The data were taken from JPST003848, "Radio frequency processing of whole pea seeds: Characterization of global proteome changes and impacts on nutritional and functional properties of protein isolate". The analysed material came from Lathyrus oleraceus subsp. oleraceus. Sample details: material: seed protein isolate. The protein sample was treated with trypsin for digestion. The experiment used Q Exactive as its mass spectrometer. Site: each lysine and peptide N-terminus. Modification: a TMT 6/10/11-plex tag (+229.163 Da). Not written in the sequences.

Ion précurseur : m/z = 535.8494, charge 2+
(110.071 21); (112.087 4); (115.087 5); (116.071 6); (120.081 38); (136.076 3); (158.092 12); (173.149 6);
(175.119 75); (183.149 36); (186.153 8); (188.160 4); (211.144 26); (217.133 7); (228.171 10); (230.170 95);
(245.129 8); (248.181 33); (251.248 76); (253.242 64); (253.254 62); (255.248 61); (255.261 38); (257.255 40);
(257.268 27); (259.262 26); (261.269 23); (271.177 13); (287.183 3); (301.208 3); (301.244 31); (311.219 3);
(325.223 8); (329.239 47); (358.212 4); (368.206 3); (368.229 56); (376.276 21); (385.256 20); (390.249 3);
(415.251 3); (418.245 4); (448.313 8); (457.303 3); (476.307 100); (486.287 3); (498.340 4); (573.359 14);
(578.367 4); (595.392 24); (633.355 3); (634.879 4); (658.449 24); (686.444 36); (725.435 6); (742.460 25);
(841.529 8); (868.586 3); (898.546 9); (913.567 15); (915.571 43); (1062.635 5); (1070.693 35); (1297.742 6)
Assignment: VFPIPLR (firm)
Elemental formula: C50[13C]4H88N11[15N]O10 | Backbone bonds with an ion: 5 of 6 | From protein: Transducin beta-like protein 2 (KIW84_033831, A0A9D4XWY0) | Position in protein: 345-351 | Observed mass: 1069.684 Da | Residues whose order the peaks leave open: P5-L6
Labelled peaks: {"y1": 175.12, "y3": 385.26, "y4": 498.34, "y5": 595.39, "y6": 742.46, "b1": 329.24, "b2": 476.31, "b3": 573.36, "b4": 686.44, "y1-NH3": 158.09, "y2-NH3": 271.18, "y3-NH3": 368.23, "y5-NH3": 578.37, "y6-NH3": 725.44, "a1": 301.24, "a2": 448.31, "a4": 658.45, "precursor": 1070.69, "int FPI": 358.21, "immonium R-NH3": 112.09, "immonium F": 120.08, "tag ion": 230.17}